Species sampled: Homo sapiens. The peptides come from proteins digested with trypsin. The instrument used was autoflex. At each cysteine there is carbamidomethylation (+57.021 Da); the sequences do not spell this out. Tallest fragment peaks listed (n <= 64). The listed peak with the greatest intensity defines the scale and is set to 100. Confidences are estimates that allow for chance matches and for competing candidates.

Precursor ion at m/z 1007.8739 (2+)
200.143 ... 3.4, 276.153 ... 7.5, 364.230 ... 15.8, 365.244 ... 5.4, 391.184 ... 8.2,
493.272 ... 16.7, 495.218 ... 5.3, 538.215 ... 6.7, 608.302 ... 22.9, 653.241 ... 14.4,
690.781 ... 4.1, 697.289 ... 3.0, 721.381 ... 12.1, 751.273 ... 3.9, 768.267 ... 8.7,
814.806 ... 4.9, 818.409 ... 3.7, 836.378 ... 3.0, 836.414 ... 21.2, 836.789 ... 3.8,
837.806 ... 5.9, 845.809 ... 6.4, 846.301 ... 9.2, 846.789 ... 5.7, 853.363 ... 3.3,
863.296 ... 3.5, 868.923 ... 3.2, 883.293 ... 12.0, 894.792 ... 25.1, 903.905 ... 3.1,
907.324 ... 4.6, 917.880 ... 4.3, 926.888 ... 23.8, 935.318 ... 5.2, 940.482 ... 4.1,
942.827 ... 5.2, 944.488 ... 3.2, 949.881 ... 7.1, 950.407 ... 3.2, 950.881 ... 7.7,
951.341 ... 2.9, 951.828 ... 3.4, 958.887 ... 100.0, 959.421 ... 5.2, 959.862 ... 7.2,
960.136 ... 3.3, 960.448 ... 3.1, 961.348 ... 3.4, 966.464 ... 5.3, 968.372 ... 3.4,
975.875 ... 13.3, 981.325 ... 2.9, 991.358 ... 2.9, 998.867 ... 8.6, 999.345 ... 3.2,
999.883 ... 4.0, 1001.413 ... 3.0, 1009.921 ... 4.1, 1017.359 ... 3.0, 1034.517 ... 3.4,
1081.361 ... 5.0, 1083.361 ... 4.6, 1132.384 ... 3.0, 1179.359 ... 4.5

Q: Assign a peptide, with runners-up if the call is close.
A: LLHEDLDES[+79.9663]DDDM[+15.9949]DEK
How sure: near certain, 99%

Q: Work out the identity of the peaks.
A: prec-H3PO4^2 = 958.887, y14^2 = 894.792, b5 = 608.302, b7 = 836.414, b4 = 493.272, b3 = 364.230, y5 = 653.241, prec-CH4SO^2 = 975.875, b6 = 721.381, y7 = 883.293, y6 = 768.267, prec-H2O^2 = 998.867, y3 = 391.184, y2 = 276.153, y4 = 538.215, y14-H3PO4^2 = 845.809, int(LHED) = 495.218, y15-NH3^2 = 942.827, y9-H3PO4 = 1081.361, b7-H2O = 818.409, prec-NH3^2 = 999.345, y15^2 = 951.341

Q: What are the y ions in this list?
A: y2, y3, y4, y5, y6, y7, y14 and y15.

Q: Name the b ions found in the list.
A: b3, b4, b5, b6 and b7.